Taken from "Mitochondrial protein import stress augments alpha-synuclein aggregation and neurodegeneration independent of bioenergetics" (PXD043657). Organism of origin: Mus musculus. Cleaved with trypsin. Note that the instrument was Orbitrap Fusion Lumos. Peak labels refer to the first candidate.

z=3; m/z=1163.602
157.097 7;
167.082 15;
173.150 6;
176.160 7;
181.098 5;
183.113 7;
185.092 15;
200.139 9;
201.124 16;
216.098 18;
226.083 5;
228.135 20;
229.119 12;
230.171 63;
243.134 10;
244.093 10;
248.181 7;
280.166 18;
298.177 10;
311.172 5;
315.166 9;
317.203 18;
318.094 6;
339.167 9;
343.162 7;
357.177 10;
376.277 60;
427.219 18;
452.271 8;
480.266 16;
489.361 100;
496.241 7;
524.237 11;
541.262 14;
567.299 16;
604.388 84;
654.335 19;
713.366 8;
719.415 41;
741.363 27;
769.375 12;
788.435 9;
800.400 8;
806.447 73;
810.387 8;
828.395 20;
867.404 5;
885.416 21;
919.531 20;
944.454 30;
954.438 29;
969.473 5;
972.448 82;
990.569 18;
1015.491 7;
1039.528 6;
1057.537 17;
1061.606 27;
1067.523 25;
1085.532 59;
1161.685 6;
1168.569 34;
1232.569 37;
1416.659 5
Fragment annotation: y_1 +K(tmt) = 376.277, y_2 +L = 489.361, y_3 +D = 604.388, y_4 +N(deam) = 719.415, y_5 +S = 806.447, y_6 +I = 919.531, y_7 +A = 990.569, y_8 +A = 1061.606, b_1 +(tmt)-S = 317.203, b_2 +Y = 480.266, b_3 +S = 567.299, b_4 +S = 654.335, b_5 +S = 741.363, b_6 +S = 828.395, b_7 +G = 885.416, b_8 +S = 972.448, b_9 +L = 1085.532, b_10 +M(ox) = 1232.569, b_12 +PS = 1416.659, y_5-H2O = 788.435, b_6-H2O = 810.387, b_7-H2O = 867.404, b_8-H2O = 954.438, b_9-H2O = 1067.523, b_10-CH4SO = 1168.569, a_2 = 452.271, a_5 = 713.366, a_6 = 800.400, a_8 = 944.454, a_9 = 1057.537, internal-PS-CO = 157.097, internal-PS-H2O = 167.082, internal-SL-H2O = 183.113, internal-PS = 185.092, internal-NL-CO = 200.139, internal-SL = 201.124, internal-SQ = 216.098, internal-EN-H2O = 226.083, internal-NL = 228.135, internal-LD = 229.119, internal-LE = 243.134, internal-EN = 244.093, internal-PSL-H2O = 280.166, internal-PSL = 298.177, internal-SQV = 315.166, internal-SN(deam)D = 318.094, internal-LEN-H2O = 339.167, internal-NLD = 343.162, internal-LEN = 357.177, internal-PSLE = 427.219, internal-PSLEN = 541.262, cleaved tag = 230.171
Call: (tmt)-SYSSSSGSLM(ox)PSLENLDLSQVAAISN(deam)DLK(tmt) - almost certain
PTMs: a TMT 6/10/11-plex tag on the N-terminus, oxidation on M10, deamidation on N26 and a TMT 6/10/11-plex tag on K29
Explained intensity: 94%
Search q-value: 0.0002
From protein: Neurofilament light polypeptide (Nefl, P08551)
Measured neutral mass: 3487.784 Da